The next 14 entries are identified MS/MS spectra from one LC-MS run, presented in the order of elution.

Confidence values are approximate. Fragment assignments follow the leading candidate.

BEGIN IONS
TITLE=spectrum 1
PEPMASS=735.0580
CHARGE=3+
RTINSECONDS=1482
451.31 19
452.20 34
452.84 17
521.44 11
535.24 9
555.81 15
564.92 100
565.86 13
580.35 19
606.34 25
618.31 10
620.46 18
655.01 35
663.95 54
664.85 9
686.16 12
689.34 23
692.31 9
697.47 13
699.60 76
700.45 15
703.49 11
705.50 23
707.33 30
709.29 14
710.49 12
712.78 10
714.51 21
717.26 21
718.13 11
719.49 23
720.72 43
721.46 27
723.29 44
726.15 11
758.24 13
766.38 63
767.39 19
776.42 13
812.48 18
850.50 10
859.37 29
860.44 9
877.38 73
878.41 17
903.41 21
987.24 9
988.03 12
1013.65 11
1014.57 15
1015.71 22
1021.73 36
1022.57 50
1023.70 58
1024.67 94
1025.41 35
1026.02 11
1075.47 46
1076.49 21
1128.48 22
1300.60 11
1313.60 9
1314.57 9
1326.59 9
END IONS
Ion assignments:
- 564.92: y7(2+)
- 877.38: b8 or b16(2+)
- 766.38: y4
- 663.95: y9(2+)
- 1075.47: b10
- 452.20: y5(2+)
- 859.37: b8-H2O
- 689.34: b6
- 719.49: b13(2+)
- 1128.48: y7
- 714.51: y10(2+)
- 903.41: y5
- 1076.49: b10+i
- 767.39: y4+i
- 451.31: y1
- 580.35: y2
- 812.48: b15(2+)
- 709.29: y3
- 758.24: b7-H2O or y11(2+)
- 776.42: b7
- 1300.60: b12
- 618.31: b5
- 850.50: y14(2+)
- 860.44: b8-H2O+i
- 692.31: y3-NH3
- 1326.59: y9
Leading candidate: [TMTpro]-GAAGGASTPTPQHGEEK[TMTpro] - high, 99%

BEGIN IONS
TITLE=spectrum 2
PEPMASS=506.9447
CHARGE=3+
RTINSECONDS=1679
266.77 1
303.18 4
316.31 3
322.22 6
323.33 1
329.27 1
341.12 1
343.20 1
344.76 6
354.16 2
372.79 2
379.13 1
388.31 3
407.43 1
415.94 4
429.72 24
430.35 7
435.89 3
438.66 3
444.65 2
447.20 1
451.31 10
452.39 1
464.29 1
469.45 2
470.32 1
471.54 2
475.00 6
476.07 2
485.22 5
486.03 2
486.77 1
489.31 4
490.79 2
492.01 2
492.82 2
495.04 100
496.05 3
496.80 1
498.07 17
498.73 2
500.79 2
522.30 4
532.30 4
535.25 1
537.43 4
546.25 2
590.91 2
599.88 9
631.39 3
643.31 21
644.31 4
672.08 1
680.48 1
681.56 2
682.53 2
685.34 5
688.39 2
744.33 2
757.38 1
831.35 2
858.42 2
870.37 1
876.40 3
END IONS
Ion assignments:
- 429.72: b6-H2O(2+)
- 643.31: y5
- 599.88: b9-H2O(2+)
- 322.22: y5(2+)
- 644.31: y5+i
- 532.30: b2
- 303.18: y2
- 631.39: b3
- 388.31: b5(2+)
- 876.40: b6
- 546.25: y4
- 444.65: y8(2+)
- 372.79: y6(2+)
Leading candidate: [TMTpro]-VQVGSTPQDQR - high, 99%

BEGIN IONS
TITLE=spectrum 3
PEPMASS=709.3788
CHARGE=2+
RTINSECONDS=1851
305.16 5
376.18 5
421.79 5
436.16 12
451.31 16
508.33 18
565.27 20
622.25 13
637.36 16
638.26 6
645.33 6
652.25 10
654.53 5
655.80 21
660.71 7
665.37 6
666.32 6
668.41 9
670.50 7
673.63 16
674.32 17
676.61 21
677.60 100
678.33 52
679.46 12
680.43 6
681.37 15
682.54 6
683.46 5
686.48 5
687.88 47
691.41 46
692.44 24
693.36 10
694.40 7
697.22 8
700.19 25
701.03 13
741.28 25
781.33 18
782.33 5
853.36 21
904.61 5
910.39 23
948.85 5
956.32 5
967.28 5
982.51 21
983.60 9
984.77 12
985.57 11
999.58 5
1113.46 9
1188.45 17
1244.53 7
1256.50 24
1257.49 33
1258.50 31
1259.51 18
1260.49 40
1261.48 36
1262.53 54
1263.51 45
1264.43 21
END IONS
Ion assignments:
- 700.19: p-H2O(2+)
- 910.39: b5
- 853.36: y5
- 982.51: y6
- 565.27: b2
- 508.33: y2
- 781.33: b4
- 451.31: y1
- 637.36: y3
- 436.16: b1
- 652.25: b3
- 983.60: y6+i
- 638.26: y3+i
- 967.28: b6
- 782.33: b4+i
Leading candidate: [TMTpro]-MESEEGK[TMTpro] - fairly high, 90%

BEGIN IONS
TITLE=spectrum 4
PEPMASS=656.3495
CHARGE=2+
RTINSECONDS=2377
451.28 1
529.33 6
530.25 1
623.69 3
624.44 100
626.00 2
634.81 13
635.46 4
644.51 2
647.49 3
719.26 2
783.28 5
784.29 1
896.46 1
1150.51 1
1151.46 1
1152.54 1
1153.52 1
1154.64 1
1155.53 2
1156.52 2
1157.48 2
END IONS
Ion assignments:
- 529.33: y4
- 783.28: b4
- 647.49: p-H2O(2+)
- 896.46: b5
- 530.25: y4+i
- 784.29: b4+i
Leading candidate: [TMTpro]-EM[Oxidation]SDIIQR - fairly high, 90%

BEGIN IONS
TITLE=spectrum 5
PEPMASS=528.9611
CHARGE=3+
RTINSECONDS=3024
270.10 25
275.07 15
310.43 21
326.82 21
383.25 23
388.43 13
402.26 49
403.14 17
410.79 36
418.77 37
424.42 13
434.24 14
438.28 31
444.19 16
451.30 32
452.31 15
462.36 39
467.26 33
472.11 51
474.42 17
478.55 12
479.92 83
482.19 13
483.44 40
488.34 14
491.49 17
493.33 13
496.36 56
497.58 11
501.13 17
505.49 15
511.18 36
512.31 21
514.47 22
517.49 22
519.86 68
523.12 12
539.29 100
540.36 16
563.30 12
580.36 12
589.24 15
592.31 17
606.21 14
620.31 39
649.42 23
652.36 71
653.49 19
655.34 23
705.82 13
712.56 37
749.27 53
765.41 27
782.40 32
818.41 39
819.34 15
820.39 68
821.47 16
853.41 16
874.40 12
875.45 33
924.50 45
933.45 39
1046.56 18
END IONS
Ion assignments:
- 539.29: y4
- 652.36: y5
- 820.39: b5
- 749.27: b4
- 402.26: y3
- 483.44: y8(2+)
- 933.45: b6
- 620.31: b3
- 418.77: y7(2+)
- 410.79: b5(2+)
- 467.26: b6(2+)
- 765.41: y6
- 270.10: y4(2+) or y2-H2O
- 649.42: b9(2+)
- 383.25: y6(2+)
- 326.82: y5(2+)
- 653.49: y5+i
- 1046.56: b7
- 592.31: a3 or b8(2+)
- 474.42: y8-H2O(2+)
- 403.14: y3+i
- 540.36: y4+i
- 821.47: b5+i
- 434.24: b1
- 705.82: b10(2+)
- 523.12: p-H2O(3+)
Leading candidate: [TMTpro]-EADEALLHNLR - high, 99%

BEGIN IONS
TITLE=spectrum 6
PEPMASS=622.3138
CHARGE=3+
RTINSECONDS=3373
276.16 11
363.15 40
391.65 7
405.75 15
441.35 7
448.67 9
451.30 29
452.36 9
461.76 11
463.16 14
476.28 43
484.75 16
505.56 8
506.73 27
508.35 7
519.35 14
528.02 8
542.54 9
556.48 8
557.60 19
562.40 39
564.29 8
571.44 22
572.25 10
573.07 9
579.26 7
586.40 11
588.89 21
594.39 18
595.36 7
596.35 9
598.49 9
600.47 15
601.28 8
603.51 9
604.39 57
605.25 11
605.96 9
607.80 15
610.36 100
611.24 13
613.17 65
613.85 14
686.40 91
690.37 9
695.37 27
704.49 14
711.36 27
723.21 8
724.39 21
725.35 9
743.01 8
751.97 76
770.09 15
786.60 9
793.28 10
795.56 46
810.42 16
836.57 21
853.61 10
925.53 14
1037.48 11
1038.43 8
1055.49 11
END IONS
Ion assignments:
- 686.40: b9-H2O(2+)
- 751.97: b10(2+)
- 795.56: b11(2+)
- 476.28: y4
- 363.15: y3
- 562.40: b7-H2O(2+)
- 711.36: b3
- 506.73: b6(2+)
- 695.37: b9(2+)
- 571.44: b7(2+)
- 724.39: y6
- 810.42: b4
- 925.53: b5
- 1055.49: y9
- 276.16: y2
- 596.35: b2
- 725.35: y6+i
- 743.01: b10-H2O(2+)
- 579.26: b2-NH3
Leading candidate: [TMTpro]-YQDVDSETFISTR - high, 99%

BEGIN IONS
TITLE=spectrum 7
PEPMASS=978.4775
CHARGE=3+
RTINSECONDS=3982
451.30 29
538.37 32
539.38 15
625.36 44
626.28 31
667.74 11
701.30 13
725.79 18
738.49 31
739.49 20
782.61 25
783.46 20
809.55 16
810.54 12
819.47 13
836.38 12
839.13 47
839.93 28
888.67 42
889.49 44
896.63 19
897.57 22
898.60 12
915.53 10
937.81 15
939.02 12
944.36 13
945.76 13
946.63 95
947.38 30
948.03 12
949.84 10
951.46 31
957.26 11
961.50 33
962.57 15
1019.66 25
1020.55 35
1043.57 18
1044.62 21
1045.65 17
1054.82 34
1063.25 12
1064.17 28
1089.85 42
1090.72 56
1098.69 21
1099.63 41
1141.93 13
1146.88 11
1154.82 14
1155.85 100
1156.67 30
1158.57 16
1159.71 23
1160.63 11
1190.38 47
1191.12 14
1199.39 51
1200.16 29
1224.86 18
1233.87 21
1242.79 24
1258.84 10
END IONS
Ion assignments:
- 839.13: b12(2+)
- 625.36: y3
- 888.67: b13(2+)
- 538.37: y2
- 738.49: y4
- 451.30: y1
- 782.61: b11(2+)
- 1019.66: b15(2+)
- 1098.69: b17(2+)
- 896.63: y6
- 1043.57: y7
- 1158.57: y8
- 809.55: y5
- 539.38: y2+i
- 1063.25: b16(2+)
Leading candidate: [TMTpro]-DTEHEESSNDDLVDFSALSSK[TMTpro] - high, 99%

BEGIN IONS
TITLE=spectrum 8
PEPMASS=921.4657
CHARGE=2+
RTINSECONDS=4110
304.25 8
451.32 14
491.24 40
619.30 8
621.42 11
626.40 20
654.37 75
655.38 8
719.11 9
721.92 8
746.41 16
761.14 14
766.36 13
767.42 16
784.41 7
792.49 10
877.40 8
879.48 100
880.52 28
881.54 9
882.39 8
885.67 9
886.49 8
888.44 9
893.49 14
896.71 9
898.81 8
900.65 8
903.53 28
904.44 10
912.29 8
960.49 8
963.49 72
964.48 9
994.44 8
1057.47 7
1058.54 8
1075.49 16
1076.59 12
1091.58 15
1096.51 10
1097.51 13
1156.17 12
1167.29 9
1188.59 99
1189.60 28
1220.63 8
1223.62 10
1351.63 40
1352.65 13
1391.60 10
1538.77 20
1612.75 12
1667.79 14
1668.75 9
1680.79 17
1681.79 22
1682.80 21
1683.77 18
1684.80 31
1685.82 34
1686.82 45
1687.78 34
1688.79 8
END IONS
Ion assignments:
- 879.48: y7
- 1188.59: y10
- 654.37: b3
- 963.49: b6
- 491.24: b2
- 1351.63: y11
- 1189.60: y10+i
- 880.52: y7+i
- 1538.77: b11
- 626.40: a3
- 1091.58: y9
- 1667.79: b12
- 766.36: y6
- 1352.65: y11+i
- 1076.59: b7
- 1223.62: b8
- 964.48: b6+i
- 1668.75: b12+i
- 1058.54: b7-H2O
- 994.44: y8
- 304.25: y2
- 912.29: p-H2O(2+)
- 655.38: b3+i
- 619.30: y5
Leading candidate: [TMTpro]-GEYPPDLFSVEER - high, 99%

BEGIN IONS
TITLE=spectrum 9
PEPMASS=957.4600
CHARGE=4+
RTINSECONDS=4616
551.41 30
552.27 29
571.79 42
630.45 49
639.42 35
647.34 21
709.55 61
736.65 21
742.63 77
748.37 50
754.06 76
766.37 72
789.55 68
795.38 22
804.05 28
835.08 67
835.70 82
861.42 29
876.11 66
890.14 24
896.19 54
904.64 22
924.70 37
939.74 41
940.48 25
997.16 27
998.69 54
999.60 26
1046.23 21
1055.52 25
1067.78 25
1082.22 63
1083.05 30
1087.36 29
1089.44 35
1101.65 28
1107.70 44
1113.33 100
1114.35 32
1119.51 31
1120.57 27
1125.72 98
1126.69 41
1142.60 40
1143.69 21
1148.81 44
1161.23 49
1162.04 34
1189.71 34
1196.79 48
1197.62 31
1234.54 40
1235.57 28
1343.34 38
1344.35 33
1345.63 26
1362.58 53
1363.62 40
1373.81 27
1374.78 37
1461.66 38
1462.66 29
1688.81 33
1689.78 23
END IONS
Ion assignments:
- 1113.33: b15(2+)
- 1148.81: b16(2+)
- 1142.60: b8
- 1343.34: y21(2+)
- 1087.36: y9
- 1101.65: y27(3+)
- 1055.52: b7
- 1143.69: b8+i
Leading candidate: [TMTpro]-GYSSLDQSPDEK[TMTpro]PLVALDTDSDDDFDMSR - fairly high, 90%

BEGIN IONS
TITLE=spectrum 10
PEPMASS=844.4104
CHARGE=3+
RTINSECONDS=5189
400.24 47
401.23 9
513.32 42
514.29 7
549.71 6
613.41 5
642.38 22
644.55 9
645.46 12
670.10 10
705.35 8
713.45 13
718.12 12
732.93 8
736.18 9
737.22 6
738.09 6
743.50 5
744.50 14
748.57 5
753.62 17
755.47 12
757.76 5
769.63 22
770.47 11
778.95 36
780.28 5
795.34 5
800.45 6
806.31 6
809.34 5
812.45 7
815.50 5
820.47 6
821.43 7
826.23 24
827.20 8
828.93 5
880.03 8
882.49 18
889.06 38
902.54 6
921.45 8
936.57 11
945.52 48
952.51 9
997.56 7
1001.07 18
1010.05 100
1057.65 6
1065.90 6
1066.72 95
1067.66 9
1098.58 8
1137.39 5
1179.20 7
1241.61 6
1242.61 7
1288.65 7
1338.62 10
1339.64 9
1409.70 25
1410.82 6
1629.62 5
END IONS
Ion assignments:
- 1010.05: b15(2+)
- 1066.72: b16(2+)
- 945.52: b14(2+)
- 400.24: y4
- 513.32: y5
- 889.06: b13(2+)
- 642.38: y6
- 882.49: b5
- 1001.07: b15-H2O(2+)
- 755.47: y7
- 936.57: b14-H2O(2+)
- 401.23: y4+i
- 1098.58: b7
- 880.03: b13-H2O(2+)
- 514.29: y5+i
- 1242.61: a9
- 997.56: b6
- 1179.20: b19(2+)
- 1057.65: b16-H2O(2+)
- 902.54: y8
- 1629.62: b12
- 815.50: b12(2+)
- 757.76: b11(2+)
Leading candidate: [TMTpro]-SFTEIDTGDDEDFLELPGAR - fairly high, 90%

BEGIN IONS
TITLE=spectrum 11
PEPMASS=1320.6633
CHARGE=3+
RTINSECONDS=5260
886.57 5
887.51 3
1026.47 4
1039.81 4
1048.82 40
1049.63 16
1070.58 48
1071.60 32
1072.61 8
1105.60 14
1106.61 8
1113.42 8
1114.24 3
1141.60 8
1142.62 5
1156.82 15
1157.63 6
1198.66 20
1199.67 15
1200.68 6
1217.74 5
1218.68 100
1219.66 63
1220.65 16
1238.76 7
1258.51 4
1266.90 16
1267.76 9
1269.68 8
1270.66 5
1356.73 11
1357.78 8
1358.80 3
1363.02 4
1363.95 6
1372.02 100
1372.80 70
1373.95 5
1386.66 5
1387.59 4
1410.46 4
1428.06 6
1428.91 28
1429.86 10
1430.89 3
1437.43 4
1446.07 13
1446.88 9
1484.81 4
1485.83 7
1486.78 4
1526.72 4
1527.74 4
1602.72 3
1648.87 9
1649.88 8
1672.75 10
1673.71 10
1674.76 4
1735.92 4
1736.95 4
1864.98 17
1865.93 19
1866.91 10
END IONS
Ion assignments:
- 1218.68: b9
- 1372.02: y27(2+)
- 1219.66: b9+i
- 1070.58: y10
- 1048.82: y21(2+)
- 1071.60: y10+i
- 1428.91: b11
- 1198.66: y12
- 1865.93: b15+i
- 1864.98: b15
- 1266.90: y25(2+)
- 1199.67: y12+i
- 1156.82: y23(2+)
- 1105.60: b8
- 1446.07: b26(2+)
- 1356.73: y14
- 1429.86: b11+i
- 1648.87: b13
- 1649.88: b13+i
- 1357.78: y14+i
- 1113.42: y22(2+)
- 1141.60: y11
- 1106.61: b8+i
- 1269.68: y13
- 1485.83: b12
- 1142.62: y11+i
- 886.57: y8
- 1270.66: y13+i
- 1735.92: b14
- 1736.95: b14+i
- 1486.78: b12+i
- 887.51: y8+i
Leading candidate: [TMTpro]-EGSLGDELLPLGYSEPEQQEGASAGAPSPTLELASR - fairly high, 90%

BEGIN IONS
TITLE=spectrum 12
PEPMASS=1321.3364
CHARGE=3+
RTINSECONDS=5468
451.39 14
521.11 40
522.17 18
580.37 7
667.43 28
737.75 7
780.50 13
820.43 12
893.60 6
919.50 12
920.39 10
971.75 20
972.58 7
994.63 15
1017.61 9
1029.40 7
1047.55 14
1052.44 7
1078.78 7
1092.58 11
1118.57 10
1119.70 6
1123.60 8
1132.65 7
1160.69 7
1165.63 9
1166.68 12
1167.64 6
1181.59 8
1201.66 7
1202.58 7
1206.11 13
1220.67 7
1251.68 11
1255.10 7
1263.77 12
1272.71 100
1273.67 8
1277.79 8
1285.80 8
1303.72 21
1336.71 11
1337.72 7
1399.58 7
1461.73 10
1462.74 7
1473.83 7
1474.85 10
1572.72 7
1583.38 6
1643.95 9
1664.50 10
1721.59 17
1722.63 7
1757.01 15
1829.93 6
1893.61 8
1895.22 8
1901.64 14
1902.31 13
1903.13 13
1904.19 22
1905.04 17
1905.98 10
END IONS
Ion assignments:
- 971.75: y15(2+)
- 1047.55: b6
- 451.39: y1
- 919.50: b5
- 820.43: b4
- 1336.71: y9
- 1118.57: b7
- 1461.73: b10
- 1643.95: y12
- 1165.63: y7
- 1202.58: b8-NH3
- 1473.83: y10
- 1337.72: y9+i
- 1201.66: b8-H2O
- 1462.74: b10+i
- 1078.78: y17(2+)
- 1119.70: b7+i
Leading candidate: [TMTpro]-EEQEVQATLESEEVDLNAGLHGNWTLENAK[TMTpro] - fairly high, 90%

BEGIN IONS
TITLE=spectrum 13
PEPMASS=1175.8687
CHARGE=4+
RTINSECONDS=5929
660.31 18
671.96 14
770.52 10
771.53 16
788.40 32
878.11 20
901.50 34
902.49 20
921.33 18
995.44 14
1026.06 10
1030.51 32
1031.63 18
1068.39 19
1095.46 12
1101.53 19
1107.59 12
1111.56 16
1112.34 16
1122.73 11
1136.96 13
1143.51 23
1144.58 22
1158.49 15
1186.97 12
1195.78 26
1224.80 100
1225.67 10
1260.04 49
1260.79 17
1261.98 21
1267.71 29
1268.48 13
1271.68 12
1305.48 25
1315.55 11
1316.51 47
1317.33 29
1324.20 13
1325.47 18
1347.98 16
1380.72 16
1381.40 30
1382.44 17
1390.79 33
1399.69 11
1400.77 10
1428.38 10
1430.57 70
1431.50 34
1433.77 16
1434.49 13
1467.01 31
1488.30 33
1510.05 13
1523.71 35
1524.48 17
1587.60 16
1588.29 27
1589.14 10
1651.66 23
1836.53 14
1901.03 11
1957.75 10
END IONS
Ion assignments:
- 1430.57: b23(2+)
- 1260.04: b20(2+)
- 1316.51: b21(2+)
- 1523.71: b25(2+)
- 901.50: y7
- 788.40: y6
- 1030.51: y8
- 1195.78: b19(2+)
- 1143.51: y9
- 1651.66: b27(2+)
- 902.49: y7+i
- 1068.39: b16(2+)
- 660.31: y5
- 1031.63: y8+i
- 1111.56: b17(2+)
- 1380.72: b22(2+)
- 1587.60: b26(2+)
- 1271.68: y10
- 1399.69: y11
- 1400.77: y11+i
Leading candidate: [TMTpro]-QIQQLEAQVVVLEQSHSPAQLEVDAQQQQLELQQEVER - fairly high, 90%

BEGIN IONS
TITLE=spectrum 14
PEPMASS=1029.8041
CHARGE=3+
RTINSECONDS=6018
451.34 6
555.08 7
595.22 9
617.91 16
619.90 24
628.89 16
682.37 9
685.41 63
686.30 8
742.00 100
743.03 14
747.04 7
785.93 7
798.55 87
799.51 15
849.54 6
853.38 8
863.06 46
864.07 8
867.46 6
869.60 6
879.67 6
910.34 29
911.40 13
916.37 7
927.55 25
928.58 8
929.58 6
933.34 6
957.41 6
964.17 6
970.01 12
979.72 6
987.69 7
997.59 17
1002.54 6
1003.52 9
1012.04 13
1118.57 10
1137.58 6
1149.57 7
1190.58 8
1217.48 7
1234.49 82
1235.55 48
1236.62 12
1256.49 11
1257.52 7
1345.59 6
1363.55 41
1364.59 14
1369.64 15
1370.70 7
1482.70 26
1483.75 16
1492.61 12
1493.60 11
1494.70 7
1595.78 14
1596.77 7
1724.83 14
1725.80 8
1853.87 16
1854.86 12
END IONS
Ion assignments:
- 742.00: b9(2+)
- 798.55: b10(2+)
- 1234.49: y11
- 685.41: b8(2+)
- 1235.55: y11+i
- 863.06: b11(2+)
- 1363.55: y12
- 910.34: y8
- 1482.70: b9
- 927.55: b12(2+)
- 628.89: b7(2+)
- 1853.87: b12
- 1483.75: b9+i
- 617.91: y11(2+)
- 1369.64: b8
- 1724.83: b11
- 1595.78: b10
- 1364.59: y12+i
- 911.40: y8+i
- 1492.61: y13
- 1854.86: b12+i
- 1256.49: b7
- 1493.60: y13+i
- 682.37: y12(2+)
- 595.22: y5
- 1725.80: b11+i
- 853.38: y7
- 1370.70: b8+i
- 1596.77: b10+i
- 1217.48: y11-NH3
- 747.04: y13(2+)
- 916.37: y16(2+)
- 1257.52: b7+i
- 867.46: a4
- 1137.58: y10
- 1345.59: y12-H2O
Leading candidate: [TMTpro]-DWEC[Carbamidomethyl]MTELLLEEPVQGEEAM[Oxidation]SDR - fairly high, 90%

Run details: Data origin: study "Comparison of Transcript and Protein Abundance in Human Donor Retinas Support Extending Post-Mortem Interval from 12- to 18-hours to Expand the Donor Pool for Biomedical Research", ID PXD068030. Sample source (organism): Homo sapiens. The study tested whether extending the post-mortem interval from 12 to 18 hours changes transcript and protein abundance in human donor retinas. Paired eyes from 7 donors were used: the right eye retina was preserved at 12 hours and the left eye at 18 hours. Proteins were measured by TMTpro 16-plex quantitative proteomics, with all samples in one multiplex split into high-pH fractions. Experimental condition: material: retina (macular punch inferior to fovea); mixed in multiplex: post-mortem interval 12 h and 18 h, 7 donors; fraction: high pH fraction 20% acetonitrile. The enzyme used for digestion was trypsin. Tandem mass spectra were obtained on Orbitrap Eclipse by means of CID fragmentation. MS2 resolution: low (0.5 m/z tolerance).